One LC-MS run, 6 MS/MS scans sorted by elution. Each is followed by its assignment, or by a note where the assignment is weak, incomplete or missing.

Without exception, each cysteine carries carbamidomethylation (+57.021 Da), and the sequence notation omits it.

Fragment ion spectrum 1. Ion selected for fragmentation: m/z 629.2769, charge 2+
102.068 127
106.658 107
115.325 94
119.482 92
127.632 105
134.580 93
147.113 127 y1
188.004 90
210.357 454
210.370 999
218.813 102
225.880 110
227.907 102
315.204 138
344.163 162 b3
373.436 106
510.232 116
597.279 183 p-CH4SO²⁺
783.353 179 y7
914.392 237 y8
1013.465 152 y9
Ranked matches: {"M[Oxidation]PVMDGYEATK": "strong"}
Mods: oxidation on M1 | Precursor mass error: -2.0 ppm | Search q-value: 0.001 | Source protein: Circadian input-output histidine kinase CikA (sll1672, P72791) | Position in protein: 683-693

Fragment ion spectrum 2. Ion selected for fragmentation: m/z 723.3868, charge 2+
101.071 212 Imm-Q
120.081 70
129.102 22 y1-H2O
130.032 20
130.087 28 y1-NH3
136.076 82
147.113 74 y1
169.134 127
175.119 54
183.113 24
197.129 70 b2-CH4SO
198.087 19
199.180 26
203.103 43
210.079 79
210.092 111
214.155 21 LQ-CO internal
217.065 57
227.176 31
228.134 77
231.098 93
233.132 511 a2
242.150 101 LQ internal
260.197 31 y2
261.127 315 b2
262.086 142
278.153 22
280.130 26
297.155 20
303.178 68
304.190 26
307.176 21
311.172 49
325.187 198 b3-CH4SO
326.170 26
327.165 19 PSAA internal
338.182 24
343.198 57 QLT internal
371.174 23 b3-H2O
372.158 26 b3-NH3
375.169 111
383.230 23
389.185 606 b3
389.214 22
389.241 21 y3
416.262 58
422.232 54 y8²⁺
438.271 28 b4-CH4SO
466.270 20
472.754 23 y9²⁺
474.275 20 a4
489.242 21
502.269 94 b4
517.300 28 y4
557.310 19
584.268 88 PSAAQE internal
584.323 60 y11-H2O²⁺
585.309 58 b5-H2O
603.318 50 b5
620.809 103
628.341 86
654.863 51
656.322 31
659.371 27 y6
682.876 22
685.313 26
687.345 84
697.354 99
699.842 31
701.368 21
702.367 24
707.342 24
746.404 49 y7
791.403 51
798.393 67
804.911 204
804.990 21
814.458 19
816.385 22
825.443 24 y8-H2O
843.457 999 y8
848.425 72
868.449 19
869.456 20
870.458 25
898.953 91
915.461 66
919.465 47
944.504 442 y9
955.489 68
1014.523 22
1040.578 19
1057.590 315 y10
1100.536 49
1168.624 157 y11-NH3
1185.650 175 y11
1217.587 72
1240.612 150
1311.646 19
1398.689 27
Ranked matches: {"M[Oxidation]LQLTPSAAQEIK": "very strong"}
Mods: oxidation on M1 | Precursor mass error: -0.4 ppm | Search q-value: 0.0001 | Source protein: Uncharacterized protein slr1565 (slr1565, P74596) | Position in protein: 1-13

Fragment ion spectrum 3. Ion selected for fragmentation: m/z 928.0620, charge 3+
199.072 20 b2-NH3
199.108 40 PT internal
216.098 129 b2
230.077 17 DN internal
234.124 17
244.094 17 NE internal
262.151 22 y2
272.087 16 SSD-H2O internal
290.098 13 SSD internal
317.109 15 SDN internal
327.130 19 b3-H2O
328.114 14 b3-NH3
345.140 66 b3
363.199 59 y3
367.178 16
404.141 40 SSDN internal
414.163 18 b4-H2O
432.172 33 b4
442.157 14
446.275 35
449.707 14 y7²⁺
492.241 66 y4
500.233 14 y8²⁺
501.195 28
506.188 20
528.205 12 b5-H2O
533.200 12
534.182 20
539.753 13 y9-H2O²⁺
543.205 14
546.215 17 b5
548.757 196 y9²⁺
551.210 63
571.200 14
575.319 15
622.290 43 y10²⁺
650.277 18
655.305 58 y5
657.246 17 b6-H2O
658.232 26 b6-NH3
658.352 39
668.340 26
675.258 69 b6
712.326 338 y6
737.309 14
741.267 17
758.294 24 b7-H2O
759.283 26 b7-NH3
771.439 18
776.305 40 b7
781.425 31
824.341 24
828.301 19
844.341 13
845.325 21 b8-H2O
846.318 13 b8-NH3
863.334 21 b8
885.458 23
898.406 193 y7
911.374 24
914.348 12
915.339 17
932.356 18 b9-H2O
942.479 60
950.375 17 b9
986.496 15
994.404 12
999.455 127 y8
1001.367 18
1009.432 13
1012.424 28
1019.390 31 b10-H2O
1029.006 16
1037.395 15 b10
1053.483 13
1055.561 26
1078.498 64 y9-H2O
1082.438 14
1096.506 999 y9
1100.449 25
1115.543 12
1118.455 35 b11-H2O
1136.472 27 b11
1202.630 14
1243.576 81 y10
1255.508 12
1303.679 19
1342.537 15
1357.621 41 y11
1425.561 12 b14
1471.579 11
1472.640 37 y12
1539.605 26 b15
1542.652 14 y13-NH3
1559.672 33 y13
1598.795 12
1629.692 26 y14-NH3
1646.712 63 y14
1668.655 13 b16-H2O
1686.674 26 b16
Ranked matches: {"SQESNETSSSVSSDNFPTWGYETSR": "very strong"}
Mods: none | Precursor mass error: +0.1 ppm | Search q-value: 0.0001 | Source protein: Cell division protein SepF (sepF, P73376) | Position in protein: 159-183

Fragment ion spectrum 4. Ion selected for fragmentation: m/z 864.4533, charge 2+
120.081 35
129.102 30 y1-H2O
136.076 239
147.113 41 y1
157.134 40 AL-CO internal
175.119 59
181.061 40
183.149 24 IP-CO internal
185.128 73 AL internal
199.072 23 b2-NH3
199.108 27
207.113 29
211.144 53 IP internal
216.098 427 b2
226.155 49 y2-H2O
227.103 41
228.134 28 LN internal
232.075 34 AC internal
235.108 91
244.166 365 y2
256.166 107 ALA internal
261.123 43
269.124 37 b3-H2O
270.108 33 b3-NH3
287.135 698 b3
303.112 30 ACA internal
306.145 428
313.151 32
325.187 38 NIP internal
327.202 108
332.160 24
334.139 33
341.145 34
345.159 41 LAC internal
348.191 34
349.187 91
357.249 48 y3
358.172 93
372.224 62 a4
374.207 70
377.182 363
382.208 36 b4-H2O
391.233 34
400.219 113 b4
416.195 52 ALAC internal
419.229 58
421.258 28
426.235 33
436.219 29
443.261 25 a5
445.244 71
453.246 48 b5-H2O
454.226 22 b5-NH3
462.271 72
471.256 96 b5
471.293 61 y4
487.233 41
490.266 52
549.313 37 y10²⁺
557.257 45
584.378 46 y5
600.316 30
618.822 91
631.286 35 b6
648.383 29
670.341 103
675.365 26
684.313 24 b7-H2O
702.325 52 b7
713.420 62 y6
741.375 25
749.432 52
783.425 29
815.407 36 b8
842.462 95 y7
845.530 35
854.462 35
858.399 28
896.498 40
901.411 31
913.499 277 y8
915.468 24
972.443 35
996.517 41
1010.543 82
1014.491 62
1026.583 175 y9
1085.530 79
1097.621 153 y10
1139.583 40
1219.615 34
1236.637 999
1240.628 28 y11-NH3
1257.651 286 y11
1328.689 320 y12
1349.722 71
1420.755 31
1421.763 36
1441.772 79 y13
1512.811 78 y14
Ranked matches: {"SQALACAIAEELNIPK": "very strong"}
Mods: only the fixed ones | Precursor mass error: -0.2 ppm | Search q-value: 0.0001 | Source protein: L-glutamate gamma-semialdehyde dehydrogenase (putA, P74275) | Position in protein: 369-384

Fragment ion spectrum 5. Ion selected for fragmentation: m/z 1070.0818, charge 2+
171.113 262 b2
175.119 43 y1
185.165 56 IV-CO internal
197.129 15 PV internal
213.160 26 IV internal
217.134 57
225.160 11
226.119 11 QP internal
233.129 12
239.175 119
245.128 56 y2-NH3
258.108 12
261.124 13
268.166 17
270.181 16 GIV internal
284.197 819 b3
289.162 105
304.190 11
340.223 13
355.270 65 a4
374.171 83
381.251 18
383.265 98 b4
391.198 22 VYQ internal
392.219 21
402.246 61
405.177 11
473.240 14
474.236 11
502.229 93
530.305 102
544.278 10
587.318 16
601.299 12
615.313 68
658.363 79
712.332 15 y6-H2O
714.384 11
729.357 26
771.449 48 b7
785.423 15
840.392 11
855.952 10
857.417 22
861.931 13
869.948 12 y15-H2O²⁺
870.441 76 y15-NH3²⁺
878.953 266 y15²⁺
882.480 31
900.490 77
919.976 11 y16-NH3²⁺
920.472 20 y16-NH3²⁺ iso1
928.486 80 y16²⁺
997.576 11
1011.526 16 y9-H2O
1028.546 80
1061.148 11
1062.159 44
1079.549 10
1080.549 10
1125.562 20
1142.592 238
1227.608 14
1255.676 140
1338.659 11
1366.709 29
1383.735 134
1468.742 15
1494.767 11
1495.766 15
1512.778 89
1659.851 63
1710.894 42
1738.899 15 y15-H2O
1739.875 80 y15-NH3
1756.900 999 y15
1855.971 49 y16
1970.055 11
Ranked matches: {"LGIVYQPIEPVSLYASFSR": "moderate"}

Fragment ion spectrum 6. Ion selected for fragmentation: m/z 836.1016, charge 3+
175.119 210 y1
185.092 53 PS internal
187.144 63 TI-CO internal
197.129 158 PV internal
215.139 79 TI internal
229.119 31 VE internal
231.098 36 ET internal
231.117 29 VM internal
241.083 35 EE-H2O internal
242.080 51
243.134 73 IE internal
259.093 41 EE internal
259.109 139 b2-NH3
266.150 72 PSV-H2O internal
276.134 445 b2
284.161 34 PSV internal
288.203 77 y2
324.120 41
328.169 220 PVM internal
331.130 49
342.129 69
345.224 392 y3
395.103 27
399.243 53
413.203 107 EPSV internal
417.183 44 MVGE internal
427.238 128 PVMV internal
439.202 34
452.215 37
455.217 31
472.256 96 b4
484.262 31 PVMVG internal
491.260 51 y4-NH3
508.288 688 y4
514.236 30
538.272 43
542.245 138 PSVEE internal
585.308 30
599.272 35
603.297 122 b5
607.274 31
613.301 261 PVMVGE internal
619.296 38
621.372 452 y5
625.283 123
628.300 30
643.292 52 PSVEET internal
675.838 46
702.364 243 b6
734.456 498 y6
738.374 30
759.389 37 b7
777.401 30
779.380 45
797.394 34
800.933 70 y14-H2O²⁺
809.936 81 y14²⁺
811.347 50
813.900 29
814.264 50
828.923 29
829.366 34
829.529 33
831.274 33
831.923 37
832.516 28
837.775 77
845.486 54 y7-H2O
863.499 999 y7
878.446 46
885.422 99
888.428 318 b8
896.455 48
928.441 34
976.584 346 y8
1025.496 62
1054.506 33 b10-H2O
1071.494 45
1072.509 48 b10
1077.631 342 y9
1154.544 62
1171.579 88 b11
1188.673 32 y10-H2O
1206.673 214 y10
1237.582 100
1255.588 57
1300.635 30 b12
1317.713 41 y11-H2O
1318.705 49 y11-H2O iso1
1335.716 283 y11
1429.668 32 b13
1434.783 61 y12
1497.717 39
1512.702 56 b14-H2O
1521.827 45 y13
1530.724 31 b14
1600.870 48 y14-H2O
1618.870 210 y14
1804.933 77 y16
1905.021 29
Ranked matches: {"FQPVMVGEPSVEETIEILYGLR": "very strong"}
Mods: none | Precursor mass error: +0.2 ppm | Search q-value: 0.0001 | Source protein: ATP-dependent Clp protease regulatory subunit (clpC, Q55662) | Position in protein: 334-355

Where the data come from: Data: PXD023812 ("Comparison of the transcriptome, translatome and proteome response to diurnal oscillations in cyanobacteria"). Biological source: Synechocystis sp. PCC 6803 substr. GT-I. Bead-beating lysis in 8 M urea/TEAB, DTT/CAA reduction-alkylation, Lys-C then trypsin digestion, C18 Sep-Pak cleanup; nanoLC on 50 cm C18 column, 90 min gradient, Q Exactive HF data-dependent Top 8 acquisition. Recorded for this sample: strain: PCC 6803 substrain GT-I; material: cells; medium: BG-11; setting: turbidostat photobioreactor, artificial day-night light regime, 7% CO2. The protease used was trypsin. The peptide ions were fragmented by HCD; the mass spectrometer was Q Exactive HF.